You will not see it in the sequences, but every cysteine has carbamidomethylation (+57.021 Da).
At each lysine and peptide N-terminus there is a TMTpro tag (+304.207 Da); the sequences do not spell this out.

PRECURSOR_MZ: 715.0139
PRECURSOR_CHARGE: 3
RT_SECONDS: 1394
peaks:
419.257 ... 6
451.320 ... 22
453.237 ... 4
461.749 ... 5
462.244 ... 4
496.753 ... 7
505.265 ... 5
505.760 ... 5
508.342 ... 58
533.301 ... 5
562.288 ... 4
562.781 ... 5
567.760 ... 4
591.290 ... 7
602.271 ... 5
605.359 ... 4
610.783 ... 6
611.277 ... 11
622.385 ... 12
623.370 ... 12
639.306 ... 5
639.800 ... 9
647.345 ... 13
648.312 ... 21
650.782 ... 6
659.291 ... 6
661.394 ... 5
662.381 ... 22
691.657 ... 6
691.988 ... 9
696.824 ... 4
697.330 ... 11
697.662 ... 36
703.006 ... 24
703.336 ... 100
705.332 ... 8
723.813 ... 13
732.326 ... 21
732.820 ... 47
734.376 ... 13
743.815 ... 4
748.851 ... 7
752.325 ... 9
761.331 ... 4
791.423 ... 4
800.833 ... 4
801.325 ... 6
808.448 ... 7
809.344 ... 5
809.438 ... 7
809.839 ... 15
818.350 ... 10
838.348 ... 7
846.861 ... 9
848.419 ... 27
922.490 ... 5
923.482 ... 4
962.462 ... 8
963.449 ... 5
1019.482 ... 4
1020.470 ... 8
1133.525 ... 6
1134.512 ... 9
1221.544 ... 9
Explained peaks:
| m/z | ion |
|---|---|
| 508.34 | y2 |
| 848.42 | b5 |
| 451.32 | y1 |
| 662.38 | y4-NH3 |
| 648.31 | y10++ |
| 647.35 | b3 |
| 734.38 | b4 |
| 622.39 | y3 |
| 1134.51 | b8 |
| 1221.54 | b9 |
| 639.80 | y10-NH3++ |
| 1020.47 | b7 |
| 705.33 | y11++ |
| 808.45 | y5 |
| 748.85 | y12++ |
| 496.75 | y7-NH3++ |
| 419.26 | b1 |
| 639.31 | y10-H2O++ |
| 461.75 | y6++ |
| 963.45 | b6 |
| 533.30 | b2 |
| 661.39 | y4-H2O |
| 505.27 | y7++ |
| 922.49 | y6 |
| 791.42 | y5-NH3 |
| 453.24 | y6-NH3++ |
| 605.36 | y3-NH3 |
| 696.82 | y11-NH3++ |
| 562.29 | y8++ |
Candidates:
1) NNNSNN(+0.98)GNSNEGNGK - 0.80
2) NNNSNNGN(+0.98)SNEGNGK - 0.15
Positional isomers that this scan does not fully resolve.
From protein: Sodium-dependent phosphate transporter (PiT, Q7YUD6)
Organism: Plasmodium falciparum
Neutral mass: 2142.020 Da

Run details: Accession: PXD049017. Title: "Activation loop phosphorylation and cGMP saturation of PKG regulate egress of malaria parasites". The sample was sourced from Plasmodium falciparum 3D7. The sample: strain: 3D7; material: schizonts; treatment: compound 2 for 2 h then washout for 15 min; extract: phosphopeptides (SMOAC TiO2 and Fe-NTA), high pH reversed-phase fraction; tmt mix: PKG-GFP control, pkg T695A and pkg T695E lines (rapamycin treated), 3 biological x 2 technical replicates; fraction: 4. The protease here was trypsin. Recorded with CID fragmentation (instrument: Orbitrap Eclipse).